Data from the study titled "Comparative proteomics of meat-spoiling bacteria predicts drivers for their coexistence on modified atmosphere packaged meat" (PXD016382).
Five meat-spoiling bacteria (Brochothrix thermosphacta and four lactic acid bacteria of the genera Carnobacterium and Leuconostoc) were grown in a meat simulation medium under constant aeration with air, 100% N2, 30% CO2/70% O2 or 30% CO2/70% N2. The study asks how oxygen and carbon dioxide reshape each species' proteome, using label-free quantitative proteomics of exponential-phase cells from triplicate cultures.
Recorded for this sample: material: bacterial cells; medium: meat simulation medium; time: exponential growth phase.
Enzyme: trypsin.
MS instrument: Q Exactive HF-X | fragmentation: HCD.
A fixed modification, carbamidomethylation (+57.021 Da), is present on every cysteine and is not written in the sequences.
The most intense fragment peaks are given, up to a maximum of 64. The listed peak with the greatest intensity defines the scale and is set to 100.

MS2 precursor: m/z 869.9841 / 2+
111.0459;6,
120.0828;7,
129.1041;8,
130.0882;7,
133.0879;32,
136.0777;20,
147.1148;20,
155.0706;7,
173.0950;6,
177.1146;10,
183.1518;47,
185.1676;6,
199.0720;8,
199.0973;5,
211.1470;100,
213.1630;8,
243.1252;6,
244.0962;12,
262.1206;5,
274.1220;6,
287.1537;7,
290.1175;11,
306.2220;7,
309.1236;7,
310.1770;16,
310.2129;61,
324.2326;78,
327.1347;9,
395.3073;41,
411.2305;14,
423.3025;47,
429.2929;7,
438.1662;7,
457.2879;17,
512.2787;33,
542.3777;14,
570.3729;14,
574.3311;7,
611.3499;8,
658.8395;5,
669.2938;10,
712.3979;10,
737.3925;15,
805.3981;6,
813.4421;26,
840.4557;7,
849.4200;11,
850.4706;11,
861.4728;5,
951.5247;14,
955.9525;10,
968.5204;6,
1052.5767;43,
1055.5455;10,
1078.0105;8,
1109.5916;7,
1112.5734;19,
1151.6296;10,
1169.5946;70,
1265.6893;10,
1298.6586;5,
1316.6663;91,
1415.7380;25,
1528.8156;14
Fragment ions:
147.1148 y1 +K
310.1770 y2 +Y
411.2305 y3 +T
512.2787 y4 +T
611.3499 y5 +V
712.3979 y6 +T
840.4557 y7 +Q
968.5204 y8 +Q
1055.5455 y9 +S
1112.5734 y10 +G
1169.5946 y11 +G
1316.6663 y12 +F
658.8395 y12^2
1415.7380 y13 +V
1528.8156 y14 +L
813.4421 y15^2 +P
211.1470 b2 +LP
324.2326 b3 +L
423.3025 b4 +V
570.3729 b5 +F
129.1041 y1-H2O
130.0882 y1-NH3
1298.6586 y12-H2O
306.2220 b3-H2O
183.1518 a2
395.3073 a4
542.3777 a5
861.4728 prec-NH3^2
185.1676 internal LV-CO
213.1630 internal LV
262.1206 internal FGG
457.2879 internal PLVF
120.0828 Imm-F
136.0777 Imm-Y
Suggested sequence: LPLVFGGSQQTVTTYK
Confidence: secure, 99%
Modified residues: none | Molecular formula: C80H127N19O24 | Theoretical neutral mass: 1737.9301 Da | Precursor error: +13.5 ppm | Share of listed intensity explained: 69% | Backbone bonds with an ion: 15 of 15 | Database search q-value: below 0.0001 | Protein match: Alpha-keto-acid decarboxylase (CKN69_04060, A0A7Z8D0E1) | Residues: 484-499 | Order taken from the database: none